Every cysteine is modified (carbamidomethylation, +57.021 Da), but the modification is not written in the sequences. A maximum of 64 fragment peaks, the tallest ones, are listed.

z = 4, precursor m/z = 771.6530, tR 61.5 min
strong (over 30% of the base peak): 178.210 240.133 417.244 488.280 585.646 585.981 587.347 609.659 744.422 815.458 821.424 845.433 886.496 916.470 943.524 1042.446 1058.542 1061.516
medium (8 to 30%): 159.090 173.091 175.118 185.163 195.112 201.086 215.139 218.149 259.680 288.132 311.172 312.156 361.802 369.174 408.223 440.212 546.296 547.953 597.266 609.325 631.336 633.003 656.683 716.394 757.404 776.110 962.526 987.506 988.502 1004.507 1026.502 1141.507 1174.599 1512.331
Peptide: AEPAAPAPVEKPTAAPVDEIAAAAEEVAAQAK
Posterior probability: 90%
Also possible: nothing close
Theoretical neutral mass: 3082.5823 Da; Explained intensity: 34%; Bond coverage: 12 of 31; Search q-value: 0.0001; Source protein: Histone-like protein Hns (MSMEG_6438, A0R663); Position in protein: 79-110; Taxon: Mycolicibacterium smegmatis; Neutral mass: 3082.583 Da
Annotation: 218.149 y2, 417.244 y4, 488.280 y5, 587.347 y6, 716.394 y7, 845.433 y8, 916.470 y9, 987.506 y10, 1058.542 y11, 201.086 b2, 369.174 b4, 440.212 b5, 173.091 a2, 240.133 int PAA, 311.172 int AAPA, 312.156 int PVD, 408.223 int PAAPA, 988.502 y10+i

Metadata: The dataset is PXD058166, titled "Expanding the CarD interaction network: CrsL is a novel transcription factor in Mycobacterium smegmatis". The sample originates from Mycolicibacterium smegmatis. Experimental condition: material: cells; genotype: ApeB-FLAG; treatment: anhydrotetracycline induction; dose: 10 ng/mL anhydrotetracycline; time: stationary phase (24 h); medium: Middlebrook 7H9 with 0.2% glycerol and 0.05% Tween 80; extract: anti-FLAG immunoprecipitation eluate. Digestion: trypsin. The instrument was Orbitrap Fusion Lumos, and the fragmentation method was HCD.